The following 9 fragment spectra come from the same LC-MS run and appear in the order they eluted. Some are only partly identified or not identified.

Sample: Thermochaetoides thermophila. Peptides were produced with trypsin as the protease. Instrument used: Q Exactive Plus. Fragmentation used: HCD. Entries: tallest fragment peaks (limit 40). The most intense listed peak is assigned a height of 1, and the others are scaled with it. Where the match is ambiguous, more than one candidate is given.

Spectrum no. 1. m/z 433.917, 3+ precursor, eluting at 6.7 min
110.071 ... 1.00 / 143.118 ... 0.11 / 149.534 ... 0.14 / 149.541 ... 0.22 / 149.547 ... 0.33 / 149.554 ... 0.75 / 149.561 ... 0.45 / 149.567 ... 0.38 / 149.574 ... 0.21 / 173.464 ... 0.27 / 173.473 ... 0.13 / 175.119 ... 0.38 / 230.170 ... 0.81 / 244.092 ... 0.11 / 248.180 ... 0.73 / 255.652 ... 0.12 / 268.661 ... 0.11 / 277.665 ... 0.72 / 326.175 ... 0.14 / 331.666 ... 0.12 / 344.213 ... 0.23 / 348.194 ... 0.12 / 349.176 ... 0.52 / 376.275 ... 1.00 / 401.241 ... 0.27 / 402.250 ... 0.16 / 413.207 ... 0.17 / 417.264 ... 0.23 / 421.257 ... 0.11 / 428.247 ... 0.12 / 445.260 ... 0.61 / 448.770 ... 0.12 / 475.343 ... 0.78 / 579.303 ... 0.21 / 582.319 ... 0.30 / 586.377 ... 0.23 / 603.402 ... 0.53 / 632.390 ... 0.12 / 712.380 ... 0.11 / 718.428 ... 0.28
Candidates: {"[+229.1629]-NTHN[+0.9840]QVK[+229.1629]": "near certain, 99%"}
Modified residues: a TMT 6/10/11-plex tag on the N-terminus, deamidation on N4 and a TMT 6/10/11-plex tag on K7 | From protein: Class E vacuolar protein-sorting machinery protein HSE1 (CTHT_0042300, G0SAH4) | Residues: 102-108 | Organism: Chaetomium thermophilum | Precursor neutral mass: 1298.729 Da | Residues whose order the peaks leave open: none
Peaks accounted for:
110.071 → imm(H)
230.170 → intact tag
244.092 → int N[+0.9840]Q
344.213 → b1
349.176 → b4++
376.275 → y1
413.207 → b5++
417.264 → a2
428.247 → y5++
445.260 → b2
475.343 → y2
582.319 → b3
586.377 → y3-NH3
603.402 → y3
718.428 → y4

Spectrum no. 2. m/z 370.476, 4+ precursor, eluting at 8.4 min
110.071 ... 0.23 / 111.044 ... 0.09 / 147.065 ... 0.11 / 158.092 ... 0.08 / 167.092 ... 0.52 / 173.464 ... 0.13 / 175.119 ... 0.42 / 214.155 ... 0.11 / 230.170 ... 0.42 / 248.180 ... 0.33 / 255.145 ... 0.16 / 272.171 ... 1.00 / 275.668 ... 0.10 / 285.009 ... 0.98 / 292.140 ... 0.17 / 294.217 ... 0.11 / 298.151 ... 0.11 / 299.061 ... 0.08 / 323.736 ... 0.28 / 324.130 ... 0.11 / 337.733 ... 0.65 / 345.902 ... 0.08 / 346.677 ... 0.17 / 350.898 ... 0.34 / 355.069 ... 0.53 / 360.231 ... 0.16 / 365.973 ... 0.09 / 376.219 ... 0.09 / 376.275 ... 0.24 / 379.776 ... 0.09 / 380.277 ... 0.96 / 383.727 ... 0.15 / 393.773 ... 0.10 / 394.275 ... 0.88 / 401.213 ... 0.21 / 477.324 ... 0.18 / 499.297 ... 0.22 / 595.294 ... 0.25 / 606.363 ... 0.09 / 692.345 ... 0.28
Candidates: {"[+229.1629]-K[+229.1629]SIPH[+57.0215]EPR": "likely, 75%"}
Precursor neutral mass: 1477.875 Da
Peaks accounted for:
110.071 → imm(H)
158.092 → y1-NH3
175.119 → y1
230.170 → intact tag
255.145 → y2-NH3
272.171 → y2
292.140 → int PH[+57.0215]
294.217 → b1++
298.151 → y4++
324.130 → int H[+57.0215]E
337.733 → b2++
346.677 → y5++
360.231 → b5+++
365.973 → prec-H2O++++
394.275 → b3++
401.213 → y3
595.294 → y4
692.345 → y5

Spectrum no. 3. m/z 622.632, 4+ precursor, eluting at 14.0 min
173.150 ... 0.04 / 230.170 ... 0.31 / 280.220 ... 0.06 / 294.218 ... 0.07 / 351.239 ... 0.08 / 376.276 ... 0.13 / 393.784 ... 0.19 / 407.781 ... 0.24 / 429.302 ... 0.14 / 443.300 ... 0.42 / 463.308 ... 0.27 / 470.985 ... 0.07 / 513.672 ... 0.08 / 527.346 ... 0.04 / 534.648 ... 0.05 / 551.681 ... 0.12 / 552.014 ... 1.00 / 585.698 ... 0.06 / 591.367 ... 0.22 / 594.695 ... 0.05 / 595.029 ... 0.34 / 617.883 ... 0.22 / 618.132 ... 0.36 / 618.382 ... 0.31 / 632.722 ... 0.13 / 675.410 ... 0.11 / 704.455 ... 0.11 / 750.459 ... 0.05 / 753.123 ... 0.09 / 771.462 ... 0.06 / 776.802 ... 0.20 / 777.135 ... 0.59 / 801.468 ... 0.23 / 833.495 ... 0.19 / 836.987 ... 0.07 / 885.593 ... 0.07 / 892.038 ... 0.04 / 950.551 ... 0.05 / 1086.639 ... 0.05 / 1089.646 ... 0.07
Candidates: {"[+229.1629]-K[+229.1629]GGLAPAK[+229.1629]QDELQSK[+229.1629] isolated at M+1": "near certain, 99%"}
Modified residues: a TMT 6/10/11-plex tag on the N-terminus, a TMT 6/10/11-plex tag on K1, a TMT 6/10/11-plex tag on K8 and a TMT 6/10/11-plex tag on K15 | From protein: protein disulfide-isomerase (CTHT_0065740, G0SGB6) | Residues: 337-351 | Organism: Chaetomium thermophilum | Precursor neutral mass: 2486.499 Da (M+1 peak) | Residues whose order the peaks leave open: P6-A7
Peaks accounted for:
230.170 → intact tag
294.218 → b1++
351.239 → b3++
376.276 → y1
407.781 → b4++
429.302 → int AK[+229.1629]
443.300 → b5++
463.308 → y2
470.985 → b8+++
513.672 → b9+++
527.346 → b7++
534.648 → y10+++
552.014 → b10+++
591.367 → y3
595.029 → b11+++
617.883 → prec-H2O++++
618.132 → prec-NH3++++
618.382 → prec-NH3++++ isotope
632.722 → b12+++
675.410 → b13+++
704.455 → y4
801.468 → y10++
833.495 → y5
836.987 → y11++
885.593 → b5
892.038 → b11++
950.551 → y14++

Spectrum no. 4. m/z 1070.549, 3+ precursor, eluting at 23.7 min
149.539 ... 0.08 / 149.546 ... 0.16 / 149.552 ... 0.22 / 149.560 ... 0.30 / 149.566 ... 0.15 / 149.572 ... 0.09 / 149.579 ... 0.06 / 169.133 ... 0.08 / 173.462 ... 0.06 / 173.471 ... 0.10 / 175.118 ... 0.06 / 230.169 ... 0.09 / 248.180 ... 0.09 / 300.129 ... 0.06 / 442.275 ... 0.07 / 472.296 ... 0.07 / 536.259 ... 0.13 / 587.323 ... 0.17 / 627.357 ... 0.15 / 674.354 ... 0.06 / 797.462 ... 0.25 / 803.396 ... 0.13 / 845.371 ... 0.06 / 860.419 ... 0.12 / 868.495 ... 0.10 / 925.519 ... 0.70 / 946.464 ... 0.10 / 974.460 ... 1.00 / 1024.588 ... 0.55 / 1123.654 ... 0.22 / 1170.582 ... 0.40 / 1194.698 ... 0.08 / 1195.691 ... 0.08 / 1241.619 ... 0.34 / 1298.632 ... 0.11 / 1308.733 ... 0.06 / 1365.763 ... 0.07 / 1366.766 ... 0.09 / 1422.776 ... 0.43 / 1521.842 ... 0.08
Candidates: {"[+229.1629]-ELDSEGNPVAGGSGSTVGGNAVVGAGLGGAGPIR isolated at M+1": "near certain, 99%"}
Modified residues: a TMT 6/10/11-plex tag on the N-terminus | From protein: Putative pre-mRNA splicing protein (CTHT_0006330, G0RYD8) | Residues: 162-195 | Organism: Chaetomium thermophilum | Precursor neutral mass: 3208.625 Da (M+1 peak) | Residues whose order the peaks leave open: E1-L2, P8-V9, G12-T16, G26-L27, G28-A30, G31-I33
Peaks accounted for:
175.118 → y1
230.169 → intact tag
300.129 → int GGNA
442.275 → y4
472.296 → b2
587.323 → b3
627.357 → y7
674.354 → b4
797.462 → y9
803.396 → b5
860.419 → b6
868.495 → y10
925.519 → y11
946.464 → a7
974.460 → b7
1024.588 → y12
1123.654 → y13
1170.582 → b9
1194.698 → y14
1195.691 → y14 isotope
1241.619 → b10
1298.632 → b11
1308.733 → y15
1365.763 → y16
1366.766 → y16 isotope
1422.776 → y17
1521.842 → y18

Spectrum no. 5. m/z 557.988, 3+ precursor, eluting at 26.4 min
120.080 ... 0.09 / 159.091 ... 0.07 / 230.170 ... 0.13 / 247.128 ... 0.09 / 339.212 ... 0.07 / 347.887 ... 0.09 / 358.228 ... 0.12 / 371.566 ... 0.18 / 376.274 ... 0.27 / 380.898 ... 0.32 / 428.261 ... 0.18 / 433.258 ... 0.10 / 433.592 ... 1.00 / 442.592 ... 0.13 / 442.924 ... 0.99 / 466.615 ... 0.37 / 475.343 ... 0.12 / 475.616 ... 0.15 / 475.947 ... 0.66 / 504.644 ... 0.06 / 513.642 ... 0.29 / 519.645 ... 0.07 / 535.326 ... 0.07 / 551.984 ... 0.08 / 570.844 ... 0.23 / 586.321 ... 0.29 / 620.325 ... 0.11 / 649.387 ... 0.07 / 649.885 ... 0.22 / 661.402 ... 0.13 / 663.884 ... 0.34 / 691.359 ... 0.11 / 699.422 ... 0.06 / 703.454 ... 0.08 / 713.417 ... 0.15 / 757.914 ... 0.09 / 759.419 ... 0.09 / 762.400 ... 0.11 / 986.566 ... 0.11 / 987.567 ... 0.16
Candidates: {"[+229.1629]-AGPMPPVEPLIYR isolated at M+3": "toss-up, 55%"}
Precursor neutral mass: 1670.942 Da (M+3 peak)
Peaks accounted for:
230.170 → intact tag
358.228 → b2
433.258 → y3-H2O
586.321 → b4
661.402 → y5
986.566 → y8
987.567 → y8 isotope

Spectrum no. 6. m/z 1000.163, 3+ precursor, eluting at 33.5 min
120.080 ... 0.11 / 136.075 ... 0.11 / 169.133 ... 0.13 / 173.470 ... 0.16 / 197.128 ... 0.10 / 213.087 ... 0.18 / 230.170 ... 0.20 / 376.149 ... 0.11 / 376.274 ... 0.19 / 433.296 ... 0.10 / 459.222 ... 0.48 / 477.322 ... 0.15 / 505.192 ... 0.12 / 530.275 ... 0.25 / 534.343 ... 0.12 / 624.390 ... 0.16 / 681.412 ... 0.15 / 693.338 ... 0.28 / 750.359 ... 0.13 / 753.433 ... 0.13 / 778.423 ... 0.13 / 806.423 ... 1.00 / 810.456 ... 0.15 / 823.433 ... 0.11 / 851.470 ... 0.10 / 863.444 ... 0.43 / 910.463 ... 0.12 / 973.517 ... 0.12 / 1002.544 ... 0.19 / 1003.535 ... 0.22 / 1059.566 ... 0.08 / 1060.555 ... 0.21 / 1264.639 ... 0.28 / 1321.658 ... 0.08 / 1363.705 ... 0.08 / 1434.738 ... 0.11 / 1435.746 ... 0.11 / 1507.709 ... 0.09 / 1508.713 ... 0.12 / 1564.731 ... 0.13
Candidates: {"[+229.1629]-GQDYLPVFDVAPDYESYE[+57.0215]FTK[+229.1629]": "likely, 65%"}
Precursor neutral mass: 2997.467 Da
Peaks accounted for:
120.080 → imm(F)
136.075 → imm(Y)
169.133 → int PV-CO
197.128 → int PV
213.087 → int PD
230.170 → intact tag
376.149 → int PDY
376.274 → y1
459.222 → int PVFD
477.322 → y2
505.192 → int PDYE
530.275 → b3
624.390 → y3
693.338 → b4
778.423 → a5
806.423 → b5
810.456 → y4
973.517 → y5
1002.544 → b7
1060.555 → y6
1264.639 → b9
1363.705 → b10
1434.738 → b11
1435.746 → b11 isotope
1564.731 → y10

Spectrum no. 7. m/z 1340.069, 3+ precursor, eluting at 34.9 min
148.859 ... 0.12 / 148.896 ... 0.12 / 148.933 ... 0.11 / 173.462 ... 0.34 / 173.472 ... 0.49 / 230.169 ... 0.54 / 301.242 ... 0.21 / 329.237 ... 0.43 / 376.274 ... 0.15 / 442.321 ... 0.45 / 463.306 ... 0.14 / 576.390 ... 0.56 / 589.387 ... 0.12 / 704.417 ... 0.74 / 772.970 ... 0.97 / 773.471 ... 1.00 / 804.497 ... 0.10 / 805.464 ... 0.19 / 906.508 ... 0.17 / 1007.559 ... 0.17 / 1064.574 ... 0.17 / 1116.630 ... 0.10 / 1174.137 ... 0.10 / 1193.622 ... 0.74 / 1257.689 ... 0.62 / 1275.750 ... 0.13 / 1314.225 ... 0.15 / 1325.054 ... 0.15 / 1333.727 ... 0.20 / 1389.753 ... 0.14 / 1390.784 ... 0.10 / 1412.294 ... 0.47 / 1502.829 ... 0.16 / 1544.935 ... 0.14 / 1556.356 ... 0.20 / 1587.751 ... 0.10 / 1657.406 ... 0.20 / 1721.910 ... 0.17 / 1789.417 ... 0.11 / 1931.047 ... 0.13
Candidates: {"[+229.1629]-VLFDTTTGEPVLPANSGEVISDIRPIFNLDLSK[+229.1629] isolated at M+2": "near certain, 99%"}
Modified residues: a TMT 6/10/11-plex tag on the N-terminus and a TMT 6/10/11-plex tag on K33 | From protein: Pyrroloquinoline quinone-dependent pyranose dehydrogenase beta-propeller domain-containing protein (CTHT_0064430, G0SEP0) | Residues: 362-394 | Organism: Chaetomium thermophilum | Precursor neutral mass: 4017.185 Da (M+2 peak) | Residues whose order the peaks leave open: P10-V11, P13-N15, S16-D22, I23-R24, P25-N28, L29-D30
Peaks accounted for:
230.169 → intact tag
301.242 → a1
329.237 → b1
376.274 → y1
442.321 → b2
463.306 → y2
576.390 → y3
589.387 → b3
704.417 → b4
772.970 → y11++
773.471 → y11++ isotope
804.497 → y5
805.464 → b5
906.508 → b6
1007.559 → b7
1064.574 → b8
1116.630 → y18++
1193.622 → b9
1257.689 → y21++
1275.750 → y9
1314.225 → y22++
1333.727 → prec-NH3+++
1389.753 → b11
1412.294 → y24++
1502.829 → b12
1544.935 → y11

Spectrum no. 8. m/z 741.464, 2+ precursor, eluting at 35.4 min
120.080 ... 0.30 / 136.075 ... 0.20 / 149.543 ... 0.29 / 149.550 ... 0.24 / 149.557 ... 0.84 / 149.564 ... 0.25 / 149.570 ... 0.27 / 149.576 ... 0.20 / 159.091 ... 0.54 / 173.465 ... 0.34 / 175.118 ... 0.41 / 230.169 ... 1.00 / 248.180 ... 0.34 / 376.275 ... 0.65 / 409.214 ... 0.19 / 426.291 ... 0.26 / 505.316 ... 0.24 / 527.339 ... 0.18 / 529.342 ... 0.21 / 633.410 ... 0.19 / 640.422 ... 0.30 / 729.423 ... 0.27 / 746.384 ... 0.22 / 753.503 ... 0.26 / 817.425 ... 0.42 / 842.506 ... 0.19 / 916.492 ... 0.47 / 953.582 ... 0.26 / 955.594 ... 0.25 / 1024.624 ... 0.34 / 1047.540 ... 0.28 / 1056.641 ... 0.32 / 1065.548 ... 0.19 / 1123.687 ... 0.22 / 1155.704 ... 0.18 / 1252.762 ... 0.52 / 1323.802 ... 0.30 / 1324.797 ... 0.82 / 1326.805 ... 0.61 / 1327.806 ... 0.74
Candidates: {"[+229.1629]-PVTLIAEAVLAR": "near certain, 99%"}
Modified residues: a TMT 6/10/11-plex tag on the N-terminus | From protein: 6-phosphogluconate dehydrogenase, decarboxylating (CTHT_0060270, G0SEZ8) | Residues: 314-325 | Organism: Chaetomium thermophilum | Precursor neutral mass: 1480.913 Da | Residues whose order the peaks leave open: A6-E7, L10-A11
Peaks accounted for:
175.118 → y1
230.169 → intact tag
426.291 → b2
527.339 → b3
529.342 → y5
640.422 → b4
729.423 → y7
753.503 → b5
842.506 → y8
953.582 → b7
955.594 → y9
1024.624 → b8
1056.641 → y10
1123.687 → b9
1155.704 → y11

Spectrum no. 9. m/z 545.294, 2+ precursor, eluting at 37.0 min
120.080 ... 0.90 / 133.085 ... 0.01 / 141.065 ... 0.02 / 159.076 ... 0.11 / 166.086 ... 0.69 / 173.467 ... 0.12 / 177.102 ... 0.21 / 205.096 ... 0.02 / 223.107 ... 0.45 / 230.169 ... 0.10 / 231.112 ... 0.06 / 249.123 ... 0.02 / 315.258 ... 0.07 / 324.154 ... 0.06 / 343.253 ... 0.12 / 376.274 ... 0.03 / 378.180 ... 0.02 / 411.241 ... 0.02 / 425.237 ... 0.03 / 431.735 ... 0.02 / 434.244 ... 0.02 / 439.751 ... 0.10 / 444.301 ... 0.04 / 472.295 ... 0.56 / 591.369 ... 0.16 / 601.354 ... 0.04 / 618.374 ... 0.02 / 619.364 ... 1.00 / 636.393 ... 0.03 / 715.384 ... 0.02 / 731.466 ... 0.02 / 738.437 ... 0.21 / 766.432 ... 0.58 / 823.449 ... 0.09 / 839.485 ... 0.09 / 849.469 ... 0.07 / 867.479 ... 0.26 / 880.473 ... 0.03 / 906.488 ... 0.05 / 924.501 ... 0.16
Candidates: {"[+229.1629]-IEFFTGF": "near certain, 99%"}
Modified residues: a TMT 6/10/11-plex tag on the N-terminus | From protein: leucine--tRNA ligase (CTHT_0015400, G0S1Z5) | Residues: 98-104 | Organism: Chaetomium thermophilum | Precursor neutral mass: 1088.573 Da | Residues whose order the peaks leave open: none
Peaks accounted for:
120.080 → imm(F)
141.065 → int TG-H2O
159.076 → int TG
166.086 → y1
205.096 → y2-H2O
223.107 → y2
230.169 → intact tag
231.112 → int FT-H2O
249.123 → int FT
315.258 → a1
324.154 → y3
343.253 → b1
444.301 → a2
472.295 → b2
591.369 → a3
601.354 → b3-H2O
619.364 → b3
738.437 → a4
766.432 → b4
839.485 → a5
849.469 → b5-H2O
867.479 → b5
906.488 → b6-H2O
924.501 → b6